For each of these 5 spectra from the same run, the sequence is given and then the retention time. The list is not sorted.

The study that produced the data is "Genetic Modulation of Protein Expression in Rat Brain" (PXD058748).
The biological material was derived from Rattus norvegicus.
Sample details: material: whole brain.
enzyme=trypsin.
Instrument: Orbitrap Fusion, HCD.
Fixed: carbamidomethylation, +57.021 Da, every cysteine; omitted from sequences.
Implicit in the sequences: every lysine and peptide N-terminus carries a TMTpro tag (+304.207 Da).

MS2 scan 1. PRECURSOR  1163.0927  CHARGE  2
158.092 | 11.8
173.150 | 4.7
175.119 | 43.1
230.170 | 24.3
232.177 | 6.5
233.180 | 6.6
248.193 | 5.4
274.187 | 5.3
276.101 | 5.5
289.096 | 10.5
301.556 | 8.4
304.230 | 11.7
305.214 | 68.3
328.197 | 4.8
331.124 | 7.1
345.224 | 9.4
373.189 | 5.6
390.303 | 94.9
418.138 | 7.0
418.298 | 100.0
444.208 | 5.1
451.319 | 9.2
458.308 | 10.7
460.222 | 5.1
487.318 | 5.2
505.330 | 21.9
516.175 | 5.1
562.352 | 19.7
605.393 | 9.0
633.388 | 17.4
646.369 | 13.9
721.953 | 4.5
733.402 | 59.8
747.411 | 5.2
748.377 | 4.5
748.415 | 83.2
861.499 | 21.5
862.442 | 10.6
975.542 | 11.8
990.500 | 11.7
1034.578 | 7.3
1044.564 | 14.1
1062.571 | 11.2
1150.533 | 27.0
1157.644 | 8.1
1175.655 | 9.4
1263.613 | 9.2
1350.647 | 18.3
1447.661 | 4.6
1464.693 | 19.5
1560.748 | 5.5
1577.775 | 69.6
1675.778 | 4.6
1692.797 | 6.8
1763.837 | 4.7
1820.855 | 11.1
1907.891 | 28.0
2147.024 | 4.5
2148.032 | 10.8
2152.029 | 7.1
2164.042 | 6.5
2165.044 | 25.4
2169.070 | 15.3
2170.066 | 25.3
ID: ISGADINSICQESGMLAVR, probability 99%
Peak labels: 158.09 = y1-NH3, 175.12 = y1, 274.19 = y2, 276.10 = int. SGM, 289.10 = int. CQ, 305.21 = cleaved tag, 328.20 = y3-NH3, 331.12 = int. SGAD, 345.22 = y3, 373.19 = int. GMLA, 390.30 = a1, 418.14 = int. CQE, 418.30 = b1, 458.31 = y4, 487.32 = b2-H2O, 505.33 = b2, 562.35 = b3, 605.39 = a4, 633.39 = b4, 646.37 = y6, 733.40 = y7, 748.42 = b5, 861.50 = b6, 862.44 = y8, 975.54 = b7, 990.50 = y9, 1034.58 = a8, 1044.56 = b8-H2O, 1062.57 = b8, 1150.53 = y10, 1157.64 = b9-H2O, 1175.66 = b9, 1263.61 = y11, 1350.65 = y12, 1447.66 = y13-NH3, 1464.69 = y13, 1560.75 = y14-NH3, 1577.78 = y14, 1675.78 = y15-NH3, 1692.80 = y15, 1763.84 = y16, 1820.86 = y17, 1907.89 = y18
Retention time: 69.9 min

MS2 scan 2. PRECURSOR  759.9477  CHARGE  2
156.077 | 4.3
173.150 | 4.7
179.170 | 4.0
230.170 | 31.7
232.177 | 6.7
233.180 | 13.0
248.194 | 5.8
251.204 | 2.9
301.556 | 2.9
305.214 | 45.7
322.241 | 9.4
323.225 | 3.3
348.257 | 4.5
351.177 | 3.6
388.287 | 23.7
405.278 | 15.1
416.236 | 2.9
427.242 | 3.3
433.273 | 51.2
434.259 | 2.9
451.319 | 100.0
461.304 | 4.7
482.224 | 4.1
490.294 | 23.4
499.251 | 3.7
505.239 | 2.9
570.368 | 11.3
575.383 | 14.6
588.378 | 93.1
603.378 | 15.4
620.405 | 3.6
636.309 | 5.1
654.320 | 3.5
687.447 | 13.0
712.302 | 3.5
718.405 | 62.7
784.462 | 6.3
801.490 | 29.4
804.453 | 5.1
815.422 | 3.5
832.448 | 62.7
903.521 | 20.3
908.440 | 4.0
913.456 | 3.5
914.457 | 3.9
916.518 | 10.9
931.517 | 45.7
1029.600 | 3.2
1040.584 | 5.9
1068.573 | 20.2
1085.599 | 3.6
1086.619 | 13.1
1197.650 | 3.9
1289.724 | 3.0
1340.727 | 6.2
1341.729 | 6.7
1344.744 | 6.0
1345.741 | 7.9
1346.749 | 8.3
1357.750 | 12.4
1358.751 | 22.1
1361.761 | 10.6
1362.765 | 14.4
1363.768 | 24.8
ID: QGLDNVHK, probability 99%
Peak labels: 305.21 = cleaved tag, 351.18 = int. NVH, 405.28 = a1, 433.27 = b1, 451.32 = y1, 490.29 = b2, 570.37 = y2-H2O, 575.38 = a3, 588.38 = y2, 603.38 = b3, 687.45 = y3, 718.41 = b4, 784.46 = y4-NH3, 801.49 = y4, 804.45 = a5, 815.42 = b5-NH3, 832.45 = b5, 903.52 = a6, 916.52 = y5, 931.52 = b6, 1029.60 = y6, 1040.58 = a7, 1068.57 = b7, 1086.62 = y7
Retention time: 17.8 min

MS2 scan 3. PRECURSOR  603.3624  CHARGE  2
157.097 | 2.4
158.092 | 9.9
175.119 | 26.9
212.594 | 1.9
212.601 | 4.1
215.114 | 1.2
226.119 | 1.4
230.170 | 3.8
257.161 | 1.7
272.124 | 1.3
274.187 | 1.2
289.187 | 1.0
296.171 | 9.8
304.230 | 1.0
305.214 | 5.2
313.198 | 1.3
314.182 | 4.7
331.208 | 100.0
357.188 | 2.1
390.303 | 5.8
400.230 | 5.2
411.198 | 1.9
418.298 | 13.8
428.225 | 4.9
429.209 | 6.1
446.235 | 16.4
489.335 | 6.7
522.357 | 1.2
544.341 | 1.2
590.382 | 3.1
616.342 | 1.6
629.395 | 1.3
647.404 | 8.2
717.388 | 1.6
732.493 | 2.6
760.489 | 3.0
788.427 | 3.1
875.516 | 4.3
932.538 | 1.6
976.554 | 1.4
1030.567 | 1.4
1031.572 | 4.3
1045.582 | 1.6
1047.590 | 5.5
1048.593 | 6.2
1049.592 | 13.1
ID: LATGLDGVR, probability 99%
Peak labels: 157.10 = int. GV, 158.09 = y1-NH3, 175.12 = y1, 257.16 = y2-NH3, 272.12 = int. DGV, 274.19 = y2, 305.21 = cleaved tag, 313.20 = y3-H2O, 314.18 = y3-NH3, 331.21 = y3, 390.30 = a1, 418.30 = b1, 428.23 = y4-H2O, 429.21 = y4-NH3, 446.24 = y4, 489.34 = b2, 590.38 = b3, 616.34 = y6, 629.40 = b4-H2O, 647.40 = b4, 717.39 = y7, 732.49 = a5, 760.49 = b5, 788.43 = y8, 875.52 = b6, 932.54 = b7
Retention time: 36.8 min

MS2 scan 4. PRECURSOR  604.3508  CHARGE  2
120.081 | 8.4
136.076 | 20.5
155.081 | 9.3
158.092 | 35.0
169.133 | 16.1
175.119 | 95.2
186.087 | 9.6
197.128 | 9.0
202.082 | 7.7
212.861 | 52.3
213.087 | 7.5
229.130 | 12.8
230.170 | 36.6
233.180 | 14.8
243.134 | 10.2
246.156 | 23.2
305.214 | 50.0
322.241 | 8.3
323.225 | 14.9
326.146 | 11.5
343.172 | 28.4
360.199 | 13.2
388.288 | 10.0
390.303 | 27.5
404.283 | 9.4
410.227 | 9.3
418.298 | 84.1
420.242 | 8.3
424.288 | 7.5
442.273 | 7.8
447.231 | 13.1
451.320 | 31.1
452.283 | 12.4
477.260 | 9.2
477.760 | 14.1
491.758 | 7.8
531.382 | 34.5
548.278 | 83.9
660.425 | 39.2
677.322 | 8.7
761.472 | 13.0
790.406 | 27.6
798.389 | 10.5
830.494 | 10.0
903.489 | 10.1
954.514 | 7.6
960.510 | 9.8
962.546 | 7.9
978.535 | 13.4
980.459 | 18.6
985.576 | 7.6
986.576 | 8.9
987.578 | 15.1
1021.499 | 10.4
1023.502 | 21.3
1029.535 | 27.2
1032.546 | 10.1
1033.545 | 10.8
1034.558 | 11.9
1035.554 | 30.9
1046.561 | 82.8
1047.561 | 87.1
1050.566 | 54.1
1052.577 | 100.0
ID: LLETSNAR, probability 99%
Peak labels: 158.09 = y1-NH3, 175.12 = y1, 229.13 = y2-NH3, 246.16 = y2, 305.21 = cleaved tag, 343.17 = y3-NH3, 360.20 = y3, 390.30 = a1, 418.30 = b1, 447.23 = y4, 531.38 = b2, 548.28 = y5, 660.43 = b3, 677.32 = y6, 761.47 = b4, 790.41 = y7, 830.49 = b5-H2O, 962.55 = b6
Retention time: 25.7 min

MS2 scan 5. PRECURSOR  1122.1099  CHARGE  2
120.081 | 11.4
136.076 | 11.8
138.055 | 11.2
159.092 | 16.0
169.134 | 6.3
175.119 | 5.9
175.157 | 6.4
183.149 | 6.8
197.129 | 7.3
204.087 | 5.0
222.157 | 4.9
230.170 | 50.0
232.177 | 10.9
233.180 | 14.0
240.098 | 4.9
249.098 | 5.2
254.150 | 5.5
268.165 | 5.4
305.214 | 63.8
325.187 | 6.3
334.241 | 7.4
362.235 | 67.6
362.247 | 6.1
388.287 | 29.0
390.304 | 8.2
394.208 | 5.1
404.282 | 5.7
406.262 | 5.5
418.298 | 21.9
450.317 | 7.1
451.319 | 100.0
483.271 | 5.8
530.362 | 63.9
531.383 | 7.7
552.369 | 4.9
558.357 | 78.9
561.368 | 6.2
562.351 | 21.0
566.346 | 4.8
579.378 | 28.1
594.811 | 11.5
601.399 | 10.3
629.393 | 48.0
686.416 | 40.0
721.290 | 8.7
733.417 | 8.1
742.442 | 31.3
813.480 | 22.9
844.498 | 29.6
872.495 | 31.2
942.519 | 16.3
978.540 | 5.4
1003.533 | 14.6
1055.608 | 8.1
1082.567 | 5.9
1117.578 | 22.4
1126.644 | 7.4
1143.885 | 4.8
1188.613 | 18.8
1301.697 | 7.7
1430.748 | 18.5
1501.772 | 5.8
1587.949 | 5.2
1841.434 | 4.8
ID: GPVAGWMNALEAYQK, probability 99%
Peak labels: 136.08 = Imm-Y, 159.09 = Imm-W, 169.13 = int. PV-CO, 197.13 = int. PV, 268.17 = int. PVA, 305.21 = cleaved tag, 325.19 = int. PVAG, 334.24 = a1, 362.24 = b1, 451.32 = y1, 530.36 = a3, 558.36 = b3, 561.37 = y2-H2O, 562.35 = y2-NH3, 579.38 = y2, 601.40 = a4, 629.39 = b4, 686.42 = b5, 742.44 = y3, 813.48 = y4, 844.50 = a6, 872.50 = b6, 942.52 = y5, 1003.53 = b7, 1055.61 = y6, 1117.58 = b8, 1126.64 = y7, 1188.61 = b9, 1301.70 = b10, 1430.75 = b11, 1501.77 = b12
Retention time: 83.2 min